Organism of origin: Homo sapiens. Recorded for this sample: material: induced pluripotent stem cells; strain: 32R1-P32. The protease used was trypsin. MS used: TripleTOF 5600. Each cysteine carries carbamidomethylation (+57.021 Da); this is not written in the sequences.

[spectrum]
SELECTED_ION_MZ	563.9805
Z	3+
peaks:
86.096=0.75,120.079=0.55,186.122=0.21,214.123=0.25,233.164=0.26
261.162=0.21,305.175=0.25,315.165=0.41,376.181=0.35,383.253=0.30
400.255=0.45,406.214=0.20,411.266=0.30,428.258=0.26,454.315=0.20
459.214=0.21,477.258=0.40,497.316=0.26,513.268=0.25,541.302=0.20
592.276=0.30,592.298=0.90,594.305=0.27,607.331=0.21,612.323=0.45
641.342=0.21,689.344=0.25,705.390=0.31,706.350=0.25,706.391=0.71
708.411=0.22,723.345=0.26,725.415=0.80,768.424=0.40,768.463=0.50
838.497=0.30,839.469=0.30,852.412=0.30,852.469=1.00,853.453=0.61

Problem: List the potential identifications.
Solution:
1. ISNIPSLIFLDATTGK, probability 99%

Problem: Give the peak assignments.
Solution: y6 = 592.298, b7 = 725.415, imm(L/I) = 86.096, imm(F) = 120.079, a4 = 400.255, b6 = 612.323, b3 = 315.165, y5 = 477.258, y7 = 705.390, b8 = 838.497, b4 = 428.258, y2-H2O = 186.122

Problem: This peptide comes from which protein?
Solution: Nucleoredoxin (NXN, Q6DKJ4), residues 129 to 144.